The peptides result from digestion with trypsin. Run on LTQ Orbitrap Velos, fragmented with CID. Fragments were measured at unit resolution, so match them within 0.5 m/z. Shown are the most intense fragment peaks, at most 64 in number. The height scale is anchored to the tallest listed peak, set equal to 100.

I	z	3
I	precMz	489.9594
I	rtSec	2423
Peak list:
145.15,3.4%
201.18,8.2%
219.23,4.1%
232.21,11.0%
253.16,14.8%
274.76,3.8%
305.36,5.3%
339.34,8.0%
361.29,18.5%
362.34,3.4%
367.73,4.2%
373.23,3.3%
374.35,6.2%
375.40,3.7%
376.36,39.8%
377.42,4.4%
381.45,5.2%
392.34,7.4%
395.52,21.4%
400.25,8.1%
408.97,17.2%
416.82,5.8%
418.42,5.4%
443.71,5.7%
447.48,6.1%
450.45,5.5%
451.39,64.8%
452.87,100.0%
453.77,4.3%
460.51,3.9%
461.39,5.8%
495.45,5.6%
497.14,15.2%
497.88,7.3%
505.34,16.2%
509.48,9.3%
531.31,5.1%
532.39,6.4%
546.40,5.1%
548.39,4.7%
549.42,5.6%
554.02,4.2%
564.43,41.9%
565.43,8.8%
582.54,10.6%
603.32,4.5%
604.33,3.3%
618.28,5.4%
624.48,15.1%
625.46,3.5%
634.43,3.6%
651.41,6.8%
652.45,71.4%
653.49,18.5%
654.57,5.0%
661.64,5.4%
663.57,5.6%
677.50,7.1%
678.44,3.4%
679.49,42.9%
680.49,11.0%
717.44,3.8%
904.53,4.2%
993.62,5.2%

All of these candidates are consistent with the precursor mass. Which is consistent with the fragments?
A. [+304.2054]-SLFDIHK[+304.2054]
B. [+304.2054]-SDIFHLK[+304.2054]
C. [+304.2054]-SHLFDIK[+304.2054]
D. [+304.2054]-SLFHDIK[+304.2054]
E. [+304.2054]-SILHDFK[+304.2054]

Pick D, [+304.2054]-SLFHDIK[+304.2054]. Series b and y, matched ions: 6 for A, 6 for B, 8 for C, 11 for D and 5 for E.

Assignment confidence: very strong
Peak labels: [(452.87, "b5++"), (652.45, "b3"), (451.39, "y1"), (679.49, "y3"), (564.43, "y2"), (395.52, "b4++"), (653.49, "b3 iso1"), (408.97, "y4++"), (505.34, "b2"), (624.48, "a3"), (680.49, "y3 iso1"), (509.48, "b6++"), (565.43, "y2 iso1"), (392.34, "b1"), (546.40, "y2-H2O"), (904.53, "b5"), (634.43, "b3-H2O")]